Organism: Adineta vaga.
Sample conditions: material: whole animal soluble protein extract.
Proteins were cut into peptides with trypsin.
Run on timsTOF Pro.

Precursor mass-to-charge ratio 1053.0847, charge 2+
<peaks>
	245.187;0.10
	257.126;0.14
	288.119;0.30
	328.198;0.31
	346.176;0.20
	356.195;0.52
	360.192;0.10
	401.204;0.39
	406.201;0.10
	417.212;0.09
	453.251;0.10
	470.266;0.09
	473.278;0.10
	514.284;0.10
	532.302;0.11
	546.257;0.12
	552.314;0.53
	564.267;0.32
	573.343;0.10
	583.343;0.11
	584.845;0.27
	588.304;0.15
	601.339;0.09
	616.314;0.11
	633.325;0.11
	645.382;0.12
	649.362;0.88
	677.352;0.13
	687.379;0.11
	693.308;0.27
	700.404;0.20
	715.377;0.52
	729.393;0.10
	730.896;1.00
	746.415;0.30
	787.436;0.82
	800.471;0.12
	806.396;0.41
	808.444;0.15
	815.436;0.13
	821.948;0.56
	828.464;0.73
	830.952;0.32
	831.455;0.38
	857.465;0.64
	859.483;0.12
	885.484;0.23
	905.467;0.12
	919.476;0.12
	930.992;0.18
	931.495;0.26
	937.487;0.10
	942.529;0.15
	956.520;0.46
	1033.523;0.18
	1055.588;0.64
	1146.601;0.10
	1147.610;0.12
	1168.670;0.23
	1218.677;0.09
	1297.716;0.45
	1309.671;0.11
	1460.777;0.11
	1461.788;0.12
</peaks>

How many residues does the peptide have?
Residue count: 21.

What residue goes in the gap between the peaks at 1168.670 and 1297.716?
Observed 129.046, residue mass 129.043, matched to glutamate (E).

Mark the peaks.
245.187 y2
532.302 y5
645.382 y6
808.444 y7
937.487 y8
356.195 b5
552.314 b7
715.377 b8
828.464 b9
885.484 b10
956.520 b11
1055.588 b12
1168.670 b13
1297.716 b14
1460.777 b15
514.284 y5-H2O
919.476 y8-H2O
328.198 a5
687.379 a8
800.471 a9
257.126 internal-GAGA
288.119 internal-SAE
360.192 internal-PVY
401.204 internal-LSAE
473.278 internal-PVYL
601.339 internal-PVYLGA
1461.788 b15 isotope

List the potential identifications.
VGAGAPVYLGAVLEYLSAEIL [confident, 99%]

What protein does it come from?
Histone H2A (H2Abd1, B5LNF8), residues 46 to 66 (other genes whose proteins hold it: 7).